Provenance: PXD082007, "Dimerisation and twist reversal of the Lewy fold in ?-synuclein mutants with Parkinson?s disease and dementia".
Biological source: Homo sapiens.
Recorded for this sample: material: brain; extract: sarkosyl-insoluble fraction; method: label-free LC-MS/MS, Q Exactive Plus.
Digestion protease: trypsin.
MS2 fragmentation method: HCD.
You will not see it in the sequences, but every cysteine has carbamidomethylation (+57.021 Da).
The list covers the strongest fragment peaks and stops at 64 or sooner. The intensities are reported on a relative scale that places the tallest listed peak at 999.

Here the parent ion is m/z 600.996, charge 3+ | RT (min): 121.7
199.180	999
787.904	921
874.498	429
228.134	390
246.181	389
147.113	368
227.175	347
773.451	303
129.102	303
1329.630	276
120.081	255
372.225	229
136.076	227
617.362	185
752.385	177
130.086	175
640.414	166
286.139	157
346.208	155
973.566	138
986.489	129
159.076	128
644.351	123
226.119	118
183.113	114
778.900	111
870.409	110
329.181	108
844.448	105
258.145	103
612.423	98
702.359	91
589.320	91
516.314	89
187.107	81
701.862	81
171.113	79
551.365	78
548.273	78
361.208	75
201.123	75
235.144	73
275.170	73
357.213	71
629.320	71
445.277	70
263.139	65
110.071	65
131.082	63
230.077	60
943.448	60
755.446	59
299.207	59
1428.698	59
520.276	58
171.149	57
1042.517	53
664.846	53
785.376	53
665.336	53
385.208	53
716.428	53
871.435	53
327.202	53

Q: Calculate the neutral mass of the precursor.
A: 1799.966 Da, calculated as (m/z − 1.00728) × 3.

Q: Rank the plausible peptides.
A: LIATDVASRGLDVEDVK (99%)

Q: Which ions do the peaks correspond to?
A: 129.102 [y1-H2O], 130.086 [y1-NH3], 147.113 [y1], 199.180 [a2], 227.175 [b2], 246.181 [y2], 258.145 [int(VAS)], 286.139 [int(DVA)], 361.208 [y3], 385.208 [int(GLDV)], 589.320 [y5], 644.351 [y12 2+], 701.862 [y13 2+], 702.359 [y13 2+ iso1], 752.385 [y14 2+], 778.900 [y15-H2O 2+], 787.904 [y15 2+], 844.448 [y16 2+]

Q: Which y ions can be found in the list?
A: y1, y2, y3, y5, y12, y13, y14, y15 and y16.